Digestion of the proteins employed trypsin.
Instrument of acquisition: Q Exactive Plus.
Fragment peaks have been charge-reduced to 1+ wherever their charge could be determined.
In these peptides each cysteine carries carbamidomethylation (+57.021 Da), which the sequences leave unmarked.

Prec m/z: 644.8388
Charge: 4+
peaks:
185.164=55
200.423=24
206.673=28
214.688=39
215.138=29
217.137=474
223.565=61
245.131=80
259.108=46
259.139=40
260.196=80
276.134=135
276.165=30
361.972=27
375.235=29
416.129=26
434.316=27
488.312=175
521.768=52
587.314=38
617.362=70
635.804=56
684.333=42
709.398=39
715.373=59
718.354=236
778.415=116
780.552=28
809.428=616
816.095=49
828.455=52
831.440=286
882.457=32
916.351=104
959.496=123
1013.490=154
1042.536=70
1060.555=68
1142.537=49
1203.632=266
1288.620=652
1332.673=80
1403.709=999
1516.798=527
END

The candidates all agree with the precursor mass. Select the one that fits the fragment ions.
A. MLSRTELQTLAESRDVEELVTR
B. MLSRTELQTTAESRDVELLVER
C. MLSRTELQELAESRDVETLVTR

A, peptide MLSRTELQTLAESRDVEELVTR. b and y ions matched to peaks: 15 for A, 7 for B and 8 for C.

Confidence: confident
What each peak is:
m/z 1403.709: y12+
m/z 809.428: y14++
m/z 1516.798: y13+
m/z 217.137: a2+
m/z 831.440: b7+
m/z 1203.632: y10+
m/z 718.354: b6+
m/z 488.312: y4+
m/z 959.496: b8+
m/z 245.131: b2+
m/z 1332.673: y11+
m/z 617.362: y5+
m/z 1042.536: b9-H2O+
m/z 1060.555: b9+
m/z 828.455: y7-NH3+
m/z 521.768: b9-H2O++
m/z 259.139: y2-NH3+
m/z 587.314: b10++
m/z 276.165: y2+
m/z 375.235: y3+
m/z 215.138: internal-TL